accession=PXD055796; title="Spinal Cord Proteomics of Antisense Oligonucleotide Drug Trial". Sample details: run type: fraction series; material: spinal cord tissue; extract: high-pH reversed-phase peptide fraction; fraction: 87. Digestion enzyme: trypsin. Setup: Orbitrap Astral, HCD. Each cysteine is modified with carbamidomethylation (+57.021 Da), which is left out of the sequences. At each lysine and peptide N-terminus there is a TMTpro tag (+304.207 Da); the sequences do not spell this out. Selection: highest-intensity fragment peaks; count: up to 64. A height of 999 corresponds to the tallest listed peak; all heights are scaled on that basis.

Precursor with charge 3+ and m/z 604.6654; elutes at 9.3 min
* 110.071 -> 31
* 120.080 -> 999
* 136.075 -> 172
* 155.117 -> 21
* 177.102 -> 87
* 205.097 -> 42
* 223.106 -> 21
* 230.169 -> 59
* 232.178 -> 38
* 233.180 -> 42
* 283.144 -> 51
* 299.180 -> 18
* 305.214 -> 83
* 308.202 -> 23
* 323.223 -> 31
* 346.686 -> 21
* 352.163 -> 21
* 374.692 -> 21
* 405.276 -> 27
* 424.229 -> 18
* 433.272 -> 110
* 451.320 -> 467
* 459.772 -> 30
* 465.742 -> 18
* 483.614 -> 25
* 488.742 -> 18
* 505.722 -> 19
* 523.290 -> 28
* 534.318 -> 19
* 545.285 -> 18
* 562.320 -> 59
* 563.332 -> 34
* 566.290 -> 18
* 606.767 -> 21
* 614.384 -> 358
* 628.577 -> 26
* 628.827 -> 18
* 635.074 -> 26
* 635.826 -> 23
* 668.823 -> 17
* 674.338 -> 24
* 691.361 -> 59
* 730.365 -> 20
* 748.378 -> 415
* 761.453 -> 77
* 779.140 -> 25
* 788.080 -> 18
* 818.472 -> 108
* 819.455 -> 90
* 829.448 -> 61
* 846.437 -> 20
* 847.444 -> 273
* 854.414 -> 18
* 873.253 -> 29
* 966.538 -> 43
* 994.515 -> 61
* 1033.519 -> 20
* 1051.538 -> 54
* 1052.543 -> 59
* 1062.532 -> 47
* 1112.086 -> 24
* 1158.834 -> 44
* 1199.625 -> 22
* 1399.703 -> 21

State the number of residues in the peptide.
Residue count: 10.

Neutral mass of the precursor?
Multiplying (m/z − 1.00728) by 3 gives a neutral mass of 1810.974 Da.

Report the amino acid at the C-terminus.
K, lysine.

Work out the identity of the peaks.
451.32 (y1), 614.38 (y2), 761.45 (y3), 818.47 (y4), 433.27 (b1), 562.32 (b2), 691.36 (b3), 748.38 (b4), 847.44 (b5), 994.52 (b6), 1051.54 (b7), 299.18 (y2-NH3++), 545.29 (b2-NH3), 674.34 (b3-NH3), 730.37 (b4-H2O), 829.45 (b5-H2O), 1033.52 (b7-H2O), 405.28 (a1), 534.32 (a2), 819.46 (a5), 177.10 (FG-CO internal), 205.10 (FG internal), 352.16 (FGF internal), 120.08 (imm. F), 136.08 (imm. Y), 305.21 (cleaved tag), 1052.54 (b7 isotope)

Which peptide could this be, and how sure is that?
QEEGVFGFYK - 99%